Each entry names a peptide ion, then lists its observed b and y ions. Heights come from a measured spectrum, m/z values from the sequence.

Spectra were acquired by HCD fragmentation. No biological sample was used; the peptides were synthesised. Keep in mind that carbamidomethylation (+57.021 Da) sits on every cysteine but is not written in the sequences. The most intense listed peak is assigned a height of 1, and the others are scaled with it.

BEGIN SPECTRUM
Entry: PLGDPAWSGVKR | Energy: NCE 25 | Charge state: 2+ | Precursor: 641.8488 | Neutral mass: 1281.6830
ProductMz Abund     label
175.12    0.08      y_1
211.14    0.21      b_2
268.17    0.06      b_3
303.21    0.02      y_2
383.19    0.98      b_4
450.76    0.17      y_8^2+
459.30    0.03      y_4
480.25    0.02      b_5
508.27    0.02      y_9^2+
536.78    0.24      y_10^2+
546.34    0.09      y_5
551.28    0.03      b_6
593.32    0.16      y_11^2+
732.42    0.07      y_6
737.36    0.05      b_7
803.45    0.04      y_7
824.39    0.01      b_8
900.51    1.00      y_8
980.48    0.02      b_10
1015.53   0.04      y_9
1072.55   0.29      y_10
1108.58   0.03      b_11
1185.64   0.05      y_11
END SPECTRUM

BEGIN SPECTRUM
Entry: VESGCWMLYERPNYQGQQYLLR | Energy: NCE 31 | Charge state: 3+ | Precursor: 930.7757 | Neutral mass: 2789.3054
ProductMz Abund     label
175.12    0.34      y_1
229.12    0.81      b_2
288.20    0.05      y_2
316.15    0.11      b_3
401.29    0.05      y_3
533.20    0.03      b_5
564.35    0.03      y_4
690.36    0.03      y_11^2+
692.41    0.05      y_5
719.28    0.03      b_6
768.41    0.42      y_12^2+
820.47    0.03      y_6
832.93    0.35      y_13^2+
877.49    0.16      y_7
914.46    0.95      y_14^2+
971.00    1.00      y_15^2+
1005.55   0.08      y_8
1036.52   0.85      y_16^2+
1129.56   0.60      y_17^2+
1168.61   0.06      y_9
1238.09   0.19      y_19^2+
1281.60   0.58      y_20^2+
1346.13   0.08      y_21^2+
1379.71   0.29      y_11
END SPECTRUM

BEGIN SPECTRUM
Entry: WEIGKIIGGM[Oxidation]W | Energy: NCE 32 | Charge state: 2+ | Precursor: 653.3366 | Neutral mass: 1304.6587
ProductMz Abund     label
205.10    0.24      y_1
316.13    1.00      b_2
352.13    0.16      y_2
409.15    0.05      y_3
429.21    0.10      b_3
466.18    0.11      y_4
477.77    0.01      b_9^2+
486.23    0.04      b_4
551.29    0.02      b_10^2+
560.30    0.04      y_10^2+
579.26    0.22      y_5
614.33    0.05      b_5
692.34    0.07      y_6
727.41    0.14      b_6
820.44    0.05      y_7
840.50    0.12      b_7
877.46    0.42      y_8
897.52    0.04      b_8
954.54    0.07      b_9
990.54    0.63      y_9
1101.58   0.15      b_10
1119.59   0.18      y_10
END SPECTRUM

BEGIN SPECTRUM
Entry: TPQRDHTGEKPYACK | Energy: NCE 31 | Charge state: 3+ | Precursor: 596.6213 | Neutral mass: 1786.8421
ProductMz Abund     label
147.11    0.27      y_1
199.11    0.03      b_2
307.14    0.28      y_2
319.65    0.13      y_5^2+
368.18    0.25      b_6^2+
378.18    0.14      y_3
383.70    0.08      y_6^2+
418.70    0.26      b_7^2+
447.21    0.11      b_8^2+
476.73    0.07      y_8^2+
511.74    0.23      b_9^2+
527.26    0.26      y_9^2+
541.24    0.11      y_4
575.78    0.58      b_10^2+
595.78    0.21      y_10^2+
598.29    0.41      b_5
638.30    1.00      y_5
731.35    0.09      y_12^2+
735.35    0.26      b_6
741.36    0.30      b_13^2+
766.39    0.13      y_6
795.38    0.09      y_13^2+
821.38    0.42      b_14^2+
843.90    0.14      y_14^2+
952.46    0.30      y_8
1022.47   0.17      b_9
1150.56   0.05      b_10
END SPECTRUM

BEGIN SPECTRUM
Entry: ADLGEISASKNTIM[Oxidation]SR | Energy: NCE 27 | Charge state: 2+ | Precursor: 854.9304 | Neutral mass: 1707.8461
ProductMz Abund     label
175.12    0.03      y_1
187.07    0.03      b_2
262.15    0.03      y_2
300.16    0.11      b_3
357.18    0.05      b_4
409.19    0.05      y_3
486.22    0.34      b_5
522.27    0.03      y_4
555.78    0.10      y_10^2+
599.30    0.11      b_6
612.32    0.23      y_11^2+
623.32    0.03      y_5
676.85    0.10      y_12^2+
686.34    0.05      b_7
705.36    0.24      y_13^2+
737.36    0.16      y_6
757.37    0.05      b_8
761.90    1.00      y_14^2+
819.41    0.05      y_15^2+
844.40    0.03      b_9
865.46    0.10      y_7
952.49    0.27      y_8
972.50    0.05      b_10
1023.53   0.21      y_9
1086.54   0.03      b_11
1110.56   0.60      y_10
1187.59   0.02      b_12
1223.64   0.19      y_11
1300.67   0.03      b_13
1352.68   0.03      y_12
1409.71   0.05      y_13
END SPECTRUM

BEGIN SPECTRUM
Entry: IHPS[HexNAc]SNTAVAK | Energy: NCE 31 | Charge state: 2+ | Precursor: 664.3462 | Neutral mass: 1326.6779
ProductMz Abund     label
147.11    0.03      y_1
218.15    0.05      y_2
251.15    1.00      b_2
317.22    0.01      y_3
539.27    0.01      y_9^2+
603.35    0.01      y_6
607.80    0.04      y_10^2+
690.38    0.03      y_7
1077.54   0.35      y_9
END SPECTRUM

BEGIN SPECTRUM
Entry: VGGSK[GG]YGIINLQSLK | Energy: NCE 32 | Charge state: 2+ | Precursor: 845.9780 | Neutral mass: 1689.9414
ProductMz Abund     label
147.11    0.11      y_1
157.10    0.05      b_2
214.12    0.04      b_3
260.20    0.09      y_2
301.15    0.03      b_4
347.23    0.25      y_3
475.29    0.19      y_4
495.27    0.02      b_9^2+
543.29    0.18      b_5
588.37    0.16      y_5
695.91    0.07      y_11^2+
702.41    0.35      y_6
706.35    0.20      b_6
739.42    0.06      y_12^2+
763.37    0.08      b_7
767.93    0.04      y_13^2+
796.44    0.06      y_14^2+
815.50    0.48      y_7
876.46    0.13      b_8
928.58    0.14      y_8
985.60    1.00      y_9
989.54    0.08      b_9
1103.58   0.04      b_10
1148.67   0.76      y_10
1216.67   0.06      b_11
1390.81   0.05      y_11
END SPECTRUM

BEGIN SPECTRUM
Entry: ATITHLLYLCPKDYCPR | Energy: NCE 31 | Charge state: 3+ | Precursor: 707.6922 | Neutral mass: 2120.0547
ProductMz Abund     label
173.09    0.20      b_2
175.12    0.05      y_1
272.17    0.10      y_2
387.22    0.15      b_4
419.70    0.08      y_6^2+
432.20    0.03      y_3
468.22    0.42      y_7^2+
524.28    0.16      b_5
548.24    0.31      y_8^2+
595.27    0.44      y_4
604.78    0.13      y_9^2+
637.37    0.22      b_6
686.31    0.25      y_10^2+
710.29    0.42      y_5
742.85    0.51      y_11^2+
750.45    0.23      b_7
799.40    0.67      y_12^2+
838.39    0.18      y_6
867.93    0.45      y_13^2+
913.51    0.26      b_8
918.45    0.44      y_14^2+
935.44    1.00      y_7
974.99    0.12      y_15^2+
1026.60   0.13      b_9
1095.47   0.33      y_8
1186.63   0.03      b_10
1208.56   0.18      y_9
1371.62   0.10      y_10
1484.70   0.07      y_11
END SPECTRUM

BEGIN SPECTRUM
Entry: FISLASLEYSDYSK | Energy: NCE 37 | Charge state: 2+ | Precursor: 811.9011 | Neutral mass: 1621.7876
ProductMz Abund     label
147.11    0.20      y_1
234.14    0.59      y_2
261.16    1.00      b_2
348.19    0.60      b_3
397.21    0.75      y_3
461.28    0.02      b_4
512.24    0.39      y_4
599.27    0.69      y_5
762.33    0.60      y_6
891.37    0.29      y_7
1004.46   0.16      y_8
1091.49   0.31      y_9
1162.53   0.28      y_10
1275.61   0.06      y_11
1362.64   0.18      y_12
END SPECTRUM

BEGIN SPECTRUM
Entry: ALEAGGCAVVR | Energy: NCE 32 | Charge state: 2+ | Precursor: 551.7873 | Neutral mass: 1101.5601
ProductMz Abund     label
175.12    0.18      y_1
185.13    0.67      b_2
274.19    0.15      y_2
302.67    0.05      y_5^2+
314.17    0.22      b_3
359.69    0.03      y_7^2+
373.26    0.11      y_3
385.21    0.02      b_4
395.21    0.02      y_8^2+
444.29    0.20      y_4
604.32    0.10      y_5
661.35    0.22      y_6
718.37    0.89      y_7
789.40    1.00      y_8
918.45    0.73      y_9
END SPECTRUM

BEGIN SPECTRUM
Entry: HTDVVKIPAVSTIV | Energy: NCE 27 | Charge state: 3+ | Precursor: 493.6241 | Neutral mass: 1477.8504
ProductMz Abund     label
118.09    0.74      y_1
231.17    0.20      y_2
239.11    0.15      b_2
354.14    0.05      b_3
397.23    0.06      b_7^2+
453.21    0.09      b_4
481.28    0.73      b_9^2+
530.81    0.51      b_10^2+
552.28    0.22      b_5
574.33    0.19      b_11^2+
624.85    1.00      b_12^2+
680.37    0.06      b_6
681.39    0.12      b_13^2+
793.46    0.10      b_7
END SPECTRUM

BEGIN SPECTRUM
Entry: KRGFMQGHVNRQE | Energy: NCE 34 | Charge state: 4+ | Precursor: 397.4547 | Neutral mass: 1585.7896
ProductMz Abund     label
148.06    0.13      y_1
245.15    0.04      b_4^2+
276.12    0.03      y_2
310.67    0.06      b_5^2+
314.83    0.03      b_8^3+
342.22    0.02      b_3
385.87    0.01      b_10^3+
391.70    0.28      y_6^2+
420.21    0.32      y_7^2+
432.22    0.20      y_3
437.90    0.02      b_11^3+
471.74    0.16      b_8^2+
484.24    0.14      y_8^2+
486.91    0.17      y_12^3+
489.29    0.04      b_4
546.26    1.00      y_4
549.76    0.14      y_9^2+
578.30    0.02      b_10^2+
620.33    0.05      b_5
645.33    0.65      y_5
651.80    0.02      y_11^2+
782.39    0.08      y_6
805.41    0.05      b_7
839.41    0.11      y_7
END SPECTRUM